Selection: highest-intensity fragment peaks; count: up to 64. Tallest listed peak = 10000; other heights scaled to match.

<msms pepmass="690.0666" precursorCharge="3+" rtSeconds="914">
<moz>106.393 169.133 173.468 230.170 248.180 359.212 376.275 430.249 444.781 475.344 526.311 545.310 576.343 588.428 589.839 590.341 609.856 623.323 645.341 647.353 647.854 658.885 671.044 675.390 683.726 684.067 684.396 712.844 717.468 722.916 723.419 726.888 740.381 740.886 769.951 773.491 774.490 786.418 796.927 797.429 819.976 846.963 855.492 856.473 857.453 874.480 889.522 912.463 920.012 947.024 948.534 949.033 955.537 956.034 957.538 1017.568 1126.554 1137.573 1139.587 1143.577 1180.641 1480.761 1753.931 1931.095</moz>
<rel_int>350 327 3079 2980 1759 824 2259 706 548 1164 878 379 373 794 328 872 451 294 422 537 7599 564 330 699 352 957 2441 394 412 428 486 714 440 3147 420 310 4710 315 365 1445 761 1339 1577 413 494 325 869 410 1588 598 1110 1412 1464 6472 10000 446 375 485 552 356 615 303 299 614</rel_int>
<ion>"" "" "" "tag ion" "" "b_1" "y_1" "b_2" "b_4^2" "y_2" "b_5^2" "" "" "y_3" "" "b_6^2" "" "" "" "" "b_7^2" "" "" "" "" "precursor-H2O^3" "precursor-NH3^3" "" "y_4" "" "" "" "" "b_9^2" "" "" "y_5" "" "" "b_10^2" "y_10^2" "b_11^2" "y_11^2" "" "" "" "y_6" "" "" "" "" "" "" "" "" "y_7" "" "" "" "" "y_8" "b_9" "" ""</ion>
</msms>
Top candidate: [+229.1629]-EATK[+229.1629]YQDGEIVK[+229.1629]
ID confidence: 99%
Alternative assignments: none in contention
Formula: C84[13C]12H157N18[15N]3O28
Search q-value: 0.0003
Taxon: Chaetomium thermophilum
Precursor neutral mass: 2067.178 Da
Order not fixed by the main ion series: T3-K4

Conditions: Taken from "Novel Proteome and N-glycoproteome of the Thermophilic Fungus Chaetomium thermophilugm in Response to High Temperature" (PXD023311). Sample source (organism): Thermochaetoides thermophila. Sample details: strain: CGMCC 3.17990; material: mycelium; medium: CCM medium; time: 3 days growth; temperature: 30, 50 and 55 °C mixed in one TMT set; fraction: 12. The peptides result from digestion with trypsin. The instrument in this experiment was Q Exactive Plus; ions were fragmented by HCD.